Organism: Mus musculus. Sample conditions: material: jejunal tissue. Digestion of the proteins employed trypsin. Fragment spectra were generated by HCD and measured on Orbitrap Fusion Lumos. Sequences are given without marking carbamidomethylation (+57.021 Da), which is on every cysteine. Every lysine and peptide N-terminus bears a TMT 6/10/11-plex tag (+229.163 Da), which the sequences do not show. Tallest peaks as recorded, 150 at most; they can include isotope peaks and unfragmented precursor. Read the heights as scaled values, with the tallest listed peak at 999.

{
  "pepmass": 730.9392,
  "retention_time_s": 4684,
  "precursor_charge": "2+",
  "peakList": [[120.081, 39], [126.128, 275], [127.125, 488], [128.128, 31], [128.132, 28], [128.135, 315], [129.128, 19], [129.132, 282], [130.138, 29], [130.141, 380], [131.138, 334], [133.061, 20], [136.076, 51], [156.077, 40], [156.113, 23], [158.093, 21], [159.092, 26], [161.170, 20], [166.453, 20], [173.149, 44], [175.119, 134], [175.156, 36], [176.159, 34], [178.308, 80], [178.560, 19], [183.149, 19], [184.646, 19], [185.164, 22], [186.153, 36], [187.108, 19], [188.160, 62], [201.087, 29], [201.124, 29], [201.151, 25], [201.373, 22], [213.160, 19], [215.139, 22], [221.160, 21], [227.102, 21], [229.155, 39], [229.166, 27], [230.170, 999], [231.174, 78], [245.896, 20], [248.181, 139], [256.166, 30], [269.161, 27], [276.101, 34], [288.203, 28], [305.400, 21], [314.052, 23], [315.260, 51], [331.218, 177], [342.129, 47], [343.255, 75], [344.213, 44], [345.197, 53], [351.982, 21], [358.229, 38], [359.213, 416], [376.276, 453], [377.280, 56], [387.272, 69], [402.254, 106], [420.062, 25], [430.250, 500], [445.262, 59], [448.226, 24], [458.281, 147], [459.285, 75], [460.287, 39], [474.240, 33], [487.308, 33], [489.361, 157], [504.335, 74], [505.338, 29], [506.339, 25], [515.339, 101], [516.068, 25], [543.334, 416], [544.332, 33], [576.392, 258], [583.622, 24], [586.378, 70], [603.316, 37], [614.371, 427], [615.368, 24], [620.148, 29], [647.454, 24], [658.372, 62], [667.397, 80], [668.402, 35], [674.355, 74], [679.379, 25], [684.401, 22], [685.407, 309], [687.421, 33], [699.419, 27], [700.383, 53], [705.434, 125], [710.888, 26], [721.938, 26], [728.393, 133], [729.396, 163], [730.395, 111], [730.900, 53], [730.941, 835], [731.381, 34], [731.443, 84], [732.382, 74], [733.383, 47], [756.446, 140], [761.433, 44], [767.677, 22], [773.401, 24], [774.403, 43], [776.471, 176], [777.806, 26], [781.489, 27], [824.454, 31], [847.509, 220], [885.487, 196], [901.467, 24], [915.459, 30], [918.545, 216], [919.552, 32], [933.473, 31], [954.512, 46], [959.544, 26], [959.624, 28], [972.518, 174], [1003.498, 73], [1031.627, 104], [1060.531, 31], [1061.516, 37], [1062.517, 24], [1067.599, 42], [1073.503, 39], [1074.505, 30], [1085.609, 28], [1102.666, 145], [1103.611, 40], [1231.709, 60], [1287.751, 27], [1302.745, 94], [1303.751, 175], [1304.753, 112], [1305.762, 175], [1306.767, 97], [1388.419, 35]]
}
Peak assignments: 230.170 [whole tag]; 730.941 [p++]; 430.250 [b2]; 127.125 [reporter]; 376.276 [y1]; 614.371 [b4]; 359.213 [b1]; 543.334 [b3]; 130.141 [reporter]; 131.138 [reporter]; 128.135 [reporter]; 685.407 [b5]; 129.132 [reporter]; 126.128 [reporter]; 576.392 [y3]; 847.509 [y6]; 918.545 [y7]; 885.487 [b7]; 331.218 [a1]; 776.471 [y5]; 972.518 [b8]; 489.361 [y2]; 1102.666 [y9]; 756.446 [b6]; 705.434 [y4]; 402.254 [a2]; 1031.627 [y8]; 515.339 [a3]; 731.443 [p++ isotope]; 667.397 [b5-H2O]; 231.174 [whole tag isotope]; 586.378 [a4]; 377.280 [y1 isotope]; 954.512 [b8-H2O]; 1067.599 [b9-H2O]; 668.402 [b5-H2O isotope]; 687.421 [y4-H2O]; 919.552 [y7 isotope]; 128.128 [reporter]; 256.166 [internal ALA]; 130.138 [reporter]; 201.087 [internal AE]; 201.124 [internal SL]; 1085.609 [b9]; 128.132 [reporter]; 721.938 [p-H2O++]; 129.128 [reporter]
Ranking:
1. EALAAAESLK	99%
Modifications: only the fixed ones
Molecular formula: C59[13C]8H115N13[15N]2O20
Theoretical neutral mass: 1459.8652 Da
Intensity explained: 67%
Bonds covered: 9 of 9
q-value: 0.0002
Species: Mus musculus
Observed mass: 1459.864 Da
Specificity: one end was not made by the enzyme
Order taken from the database: none